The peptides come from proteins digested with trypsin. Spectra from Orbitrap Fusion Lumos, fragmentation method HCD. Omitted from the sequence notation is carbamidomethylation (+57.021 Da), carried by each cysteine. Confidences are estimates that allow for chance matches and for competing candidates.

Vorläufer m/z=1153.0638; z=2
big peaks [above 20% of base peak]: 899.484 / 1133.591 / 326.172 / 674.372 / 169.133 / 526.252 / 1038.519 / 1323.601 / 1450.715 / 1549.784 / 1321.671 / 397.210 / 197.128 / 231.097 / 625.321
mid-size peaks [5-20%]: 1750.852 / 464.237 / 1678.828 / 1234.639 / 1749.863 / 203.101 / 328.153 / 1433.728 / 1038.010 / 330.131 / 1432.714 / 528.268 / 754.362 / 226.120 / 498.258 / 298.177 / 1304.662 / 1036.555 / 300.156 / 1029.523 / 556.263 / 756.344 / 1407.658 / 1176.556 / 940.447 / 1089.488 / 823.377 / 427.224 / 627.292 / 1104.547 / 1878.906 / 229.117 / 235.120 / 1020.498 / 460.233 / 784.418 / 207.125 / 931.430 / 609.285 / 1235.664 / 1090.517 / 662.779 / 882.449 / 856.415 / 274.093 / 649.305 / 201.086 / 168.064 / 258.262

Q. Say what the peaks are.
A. 169.133 -> internal PV-CO | 197.128 -> internal PV | 201.086 -> internal EA | 203.101 -> a2 | 207.125 -> internal PH-CO | 226.120 -> internal PQ | 229.117 -> internal VE | 231.097 -> b2 | 235.120 -> internal PH | 298.177 -> internal PLS | 300.156 -> a3 | 326.172 -> internal EPV | 328.153 -> b3 | 330.131 -> internal EAE | 397.210 -> internal PVEA | 427.224 -> b4 | 460.233 -> internal PHPQ | 464.237 -> y4 | 526.252 -> internal PVEAE | 528.268 -> a5 | 556.263 -> b5 | 609.285 -> b6-H2O | 625.321 -> internal PVEAEV | 627.292 -> b6 | 674.372 -> y6 | 756.344 -> b7 | 784.418 -> y7-H2O | 882.449 -> y8-NH3 | 899.484 -> y8 | 931.430 -> y17-NH3^2 | 1036.555 -> y9 | 1038.010 -> y19^2 | 1133.591 -> y10 | 1234.639 -> y11 | 1304.662 -> y12-NH3 | 1321.671 -> y12 | 1432.714 -> y13-H2O | 1433.728 -> y13-H2O+i | 1450.715 -> y13 | 1549.784 -> y14 | 1678.828 -> y15 | 1749.863 -> y16 | 1750.852 -> y16+i | 1878.906 -> y17

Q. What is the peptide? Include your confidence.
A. TEPVEAEVESTPHPQPLSTEK [99%]

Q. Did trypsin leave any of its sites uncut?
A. It has none.